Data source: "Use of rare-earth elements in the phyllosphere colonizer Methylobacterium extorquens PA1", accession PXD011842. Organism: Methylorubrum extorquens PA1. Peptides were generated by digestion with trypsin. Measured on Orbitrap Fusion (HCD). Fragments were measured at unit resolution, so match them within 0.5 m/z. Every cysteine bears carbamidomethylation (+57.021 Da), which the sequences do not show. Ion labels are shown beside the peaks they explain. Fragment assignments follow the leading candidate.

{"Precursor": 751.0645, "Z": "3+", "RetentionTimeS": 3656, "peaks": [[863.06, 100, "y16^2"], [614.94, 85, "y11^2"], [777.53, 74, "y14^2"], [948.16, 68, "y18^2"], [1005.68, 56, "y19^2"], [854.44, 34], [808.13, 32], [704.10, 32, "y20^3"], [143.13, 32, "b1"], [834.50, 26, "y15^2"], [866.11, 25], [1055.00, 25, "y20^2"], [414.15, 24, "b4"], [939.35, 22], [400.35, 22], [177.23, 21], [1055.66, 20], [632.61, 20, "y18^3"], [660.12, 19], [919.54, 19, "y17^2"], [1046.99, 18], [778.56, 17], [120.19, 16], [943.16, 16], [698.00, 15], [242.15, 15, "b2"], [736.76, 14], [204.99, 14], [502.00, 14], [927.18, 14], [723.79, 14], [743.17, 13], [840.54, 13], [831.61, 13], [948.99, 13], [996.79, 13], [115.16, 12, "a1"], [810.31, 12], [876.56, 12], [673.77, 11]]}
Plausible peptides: {"[+43.0058]-VVDGLGNPIDGKGPIQSTERR": "35%"}
Measured neutral mass: 2250.172 Da